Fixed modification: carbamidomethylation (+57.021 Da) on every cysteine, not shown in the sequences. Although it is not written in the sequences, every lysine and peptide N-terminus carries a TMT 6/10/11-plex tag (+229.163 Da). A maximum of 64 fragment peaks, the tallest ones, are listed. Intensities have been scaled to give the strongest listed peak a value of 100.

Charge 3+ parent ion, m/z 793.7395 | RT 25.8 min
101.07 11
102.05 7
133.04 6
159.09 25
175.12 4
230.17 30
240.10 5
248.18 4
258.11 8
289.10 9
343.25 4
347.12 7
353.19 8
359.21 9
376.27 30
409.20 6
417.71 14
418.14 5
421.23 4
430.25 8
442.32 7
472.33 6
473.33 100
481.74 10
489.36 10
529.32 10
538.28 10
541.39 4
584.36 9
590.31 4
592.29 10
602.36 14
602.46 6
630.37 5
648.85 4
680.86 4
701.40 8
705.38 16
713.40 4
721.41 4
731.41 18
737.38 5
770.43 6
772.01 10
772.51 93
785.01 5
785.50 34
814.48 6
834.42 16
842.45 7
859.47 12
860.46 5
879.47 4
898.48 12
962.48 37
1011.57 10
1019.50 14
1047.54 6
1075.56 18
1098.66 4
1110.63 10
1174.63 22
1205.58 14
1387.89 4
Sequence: M[Oxidation]TNLEQIVWCQEEPK
Confidence: very strong
PTMs: oxidation on M1; Elemental formula: C98[13C]8H169N23[15N]2O32S2; Precursor error: -2.1 ppm; Bonds covered: 11 of 14; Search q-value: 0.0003; Observed mass: 2378.197 Da
Ions assigned:
  101.07 Q immonium
  102.05 E immonium
  133.04 C(cam) immonium
  159.09 W immonium
  230.17 cleaved tag
  240.10 internal-EQ-18
  258.11 internal-EQ
  289.10 internal-CQ
  347.12 internal-WC
  376.27 y1
  418.14 internal-CQE
  421.23 y5-18^2
  473.33 y2
  584.36 y3-18
  592.29 b3
  705.38 b4
  713.40 y4-18
  731.41 y4
  770.43 b5-64
  834.42 b5
  842.45 y5-17
  859.47 y5
  898.48 b6-64
  962.48 b6
  1011.57 b7-64
  1019.50 y6
  1075.56 b7
  1110.63 b8-64
  1174.63 b8
  1205.58 y7

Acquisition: The sample analysed here came from Qipengyuania flava. Sample details: strain: 21-3; genome: CP032228; material: cells; genotype: wild type; medium: 2216E marine broth in artificial seawater. Peptides were generated by digestion with trypsin. Instrument: Q Exactive Plus; fragmentation: HCD.